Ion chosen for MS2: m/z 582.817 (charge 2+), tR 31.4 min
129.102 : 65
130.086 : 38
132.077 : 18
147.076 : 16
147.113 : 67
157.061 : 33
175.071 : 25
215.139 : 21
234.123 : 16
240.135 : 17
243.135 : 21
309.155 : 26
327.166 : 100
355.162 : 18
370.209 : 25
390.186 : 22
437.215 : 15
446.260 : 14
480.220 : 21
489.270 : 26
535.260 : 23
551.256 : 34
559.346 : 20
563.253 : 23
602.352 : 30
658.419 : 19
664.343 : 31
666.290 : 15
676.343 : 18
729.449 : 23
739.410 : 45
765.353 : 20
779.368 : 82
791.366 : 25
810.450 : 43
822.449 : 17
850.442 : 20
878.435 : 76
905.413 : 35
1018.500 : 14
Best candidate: SSNFAVLAVEK
Estimated confidence: secure
Molecular formula: C52H85N13O17
Theoretical neutral mass: 1163.6186 Da
Share of listed intensity explained: 26%
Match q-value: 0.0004
Precursor neutral mass: 1163.619 Da
Fragment matches:
129.102 : 65 y1-H2O+
130.086 : 38 y1-NH3+
132.077 : 18 ?
147.076 : 16 a2+
147.113 : 67 y1+
157.061 : 33 b2-H2O+
175.071 : 25 b2+
215.139 : 21 ?
234.123 : 16 ?
240.135 : 17 ?
243.135 : 21 ?
309.155 : 26 ?
327.166 : 100 ?
355.162 : 18 ?
370.209 : 25 ?
390.186 : 22 ?
437.215 : 15 ?
446.260 : 14 y4+
480.220 : 21 ?
489.270 : 26 ?
535.260 : 23 ?
551.256 : 34 ?
559.346 : 20 y5+
563.253 : 23 ?
602.352 : 30 ?
658.419 : 19 y6+
664.343 : 31 ?
666.290 : 15 ?
676.343 : 18 ?
729.449 : 23 y7+
739.410 : 45 ?
765.353 : 20 ?
779.368 : 82 ?
791.366 : 25 ?
810.450 : 43 ?
822.449 : 17 ?
850.442 : 20 ?
878.435 : 76 ?
905.413 : 35 ?
1018.500 : 14 ?

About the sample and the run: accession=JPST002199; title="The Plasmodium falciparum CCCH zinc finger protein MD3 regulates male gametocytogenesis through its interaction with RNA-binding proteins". Sample conditions: organism: Plasmodium falciparum. Protease: trypsin. The spectra were recorded with HCD fragmentation.